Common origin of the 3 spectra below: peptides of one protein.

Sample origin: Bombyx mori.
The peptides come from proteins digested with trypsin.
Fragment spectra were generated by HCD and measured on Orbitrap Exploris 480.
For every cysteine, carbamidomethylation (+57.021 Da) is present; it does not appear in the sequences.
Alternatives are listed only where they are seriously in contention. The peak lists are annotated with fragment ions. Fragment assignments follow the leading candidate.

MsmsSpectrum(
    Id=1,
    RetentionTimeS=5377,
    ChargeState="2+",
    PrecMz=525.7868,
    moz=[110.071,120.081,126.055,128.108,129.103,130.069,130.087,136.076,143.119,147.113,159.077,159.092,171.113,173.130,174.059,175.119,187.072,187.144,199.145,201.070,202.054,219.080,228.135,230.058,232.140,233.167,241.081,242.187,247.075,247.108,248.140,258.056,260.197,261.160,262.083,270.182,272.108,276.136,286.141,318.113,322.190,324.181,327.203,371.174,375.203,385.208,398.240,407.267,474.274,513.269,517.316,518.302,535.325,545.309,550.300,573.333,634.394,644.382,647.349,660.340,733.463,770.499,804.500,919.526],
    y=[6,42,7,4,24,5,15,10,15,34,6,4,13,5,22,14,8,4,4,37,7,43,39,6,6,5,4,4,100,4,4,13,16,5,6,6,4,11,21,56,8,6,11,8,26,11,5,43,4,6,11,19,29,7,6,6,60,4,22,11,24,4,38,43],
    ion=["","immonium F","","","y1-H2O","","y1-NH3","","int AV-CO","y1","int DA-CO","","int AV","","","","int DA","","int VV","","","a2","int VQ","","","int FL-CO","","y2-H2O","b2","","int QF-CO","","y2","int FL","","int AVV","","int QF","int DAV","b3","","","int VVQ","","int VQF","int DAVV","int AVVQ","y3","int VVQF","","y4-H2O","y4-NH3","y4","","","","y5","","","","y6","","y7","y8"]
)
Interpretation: MDAVVQFLK
Confidence: 99%

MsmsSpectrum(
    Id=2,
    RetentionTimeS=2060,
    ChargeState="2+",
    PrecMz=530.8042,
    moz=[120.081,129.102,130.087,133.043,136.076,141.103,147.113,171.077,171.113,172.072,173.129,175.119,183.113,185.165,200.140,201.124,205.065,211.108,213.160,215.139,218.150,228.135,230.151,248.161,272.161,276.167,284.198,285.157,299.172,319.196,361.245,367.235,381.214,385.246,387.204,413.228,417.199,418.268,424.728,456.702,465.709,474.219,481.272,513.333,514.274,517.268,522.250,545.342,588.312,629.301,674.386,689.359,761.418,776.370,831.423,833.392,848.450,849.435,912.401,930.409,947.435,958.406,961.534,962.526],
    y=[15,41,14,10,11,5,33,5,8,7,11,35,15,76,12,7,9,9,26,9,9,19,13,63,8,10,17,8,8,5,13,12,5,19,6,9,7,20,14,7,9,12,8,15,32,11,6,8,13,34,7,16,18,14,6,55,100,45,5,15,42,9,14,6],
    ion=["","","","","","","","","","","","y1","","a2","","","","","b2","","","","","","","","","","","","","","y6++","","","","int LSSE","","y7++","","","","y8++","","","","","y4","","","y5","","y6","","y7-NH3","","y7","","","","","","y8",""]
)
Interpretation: VLSSEELKR
Confidence: 99%
Probable co-eluting peptide: INGFDTHTR [z=2] - b2 228.135, y2 276.167, b3 285.157, y3 413.228, y4 514.274, y5 629.301, y6 776.370, y7 833.392, y8 947.435

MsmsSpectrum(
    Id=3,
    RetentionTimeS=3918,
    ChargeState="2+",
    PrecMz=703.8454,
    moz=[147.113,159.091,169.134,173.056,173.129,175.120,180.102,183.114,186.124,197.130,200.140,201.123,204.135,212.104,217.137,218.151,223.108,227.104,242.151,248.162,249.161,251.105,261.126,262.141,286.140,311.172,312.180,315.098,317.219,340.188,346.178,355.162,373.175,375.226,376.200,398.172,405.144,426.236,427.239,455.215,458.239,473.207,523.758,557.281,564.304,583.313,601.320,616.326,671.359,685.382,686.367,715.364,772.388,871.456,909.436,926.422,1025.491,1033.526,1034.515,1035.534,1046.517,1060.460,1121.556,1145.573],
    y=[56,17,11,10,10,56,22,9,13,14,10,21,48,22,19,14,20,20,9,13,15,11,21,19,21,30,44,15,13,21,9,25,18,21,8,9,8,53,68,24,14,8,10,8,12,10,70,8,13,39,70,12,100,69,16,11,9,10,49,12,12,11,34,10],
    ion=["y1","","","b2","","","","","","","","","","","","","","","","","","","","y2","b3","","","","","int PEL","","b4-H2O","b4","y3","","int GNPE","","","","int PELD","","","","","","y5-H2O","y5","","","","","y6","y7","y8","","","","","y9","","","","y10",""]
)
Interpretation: GDLSYVGNPELDK
Confidence: 99%

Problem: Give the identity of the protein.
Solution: Probable arginine--tRNA ligase, cytoplasmic (101737924, A0A8R1WK71).

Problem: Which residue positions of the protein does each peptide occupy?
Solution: GDLSYVGNPELDK (33-45), MDAVVQFLK (365-373), VLSSEELKR (509-517).

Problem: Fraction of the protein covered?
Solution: They cover 5% of the protein, 31 of its 683 residues.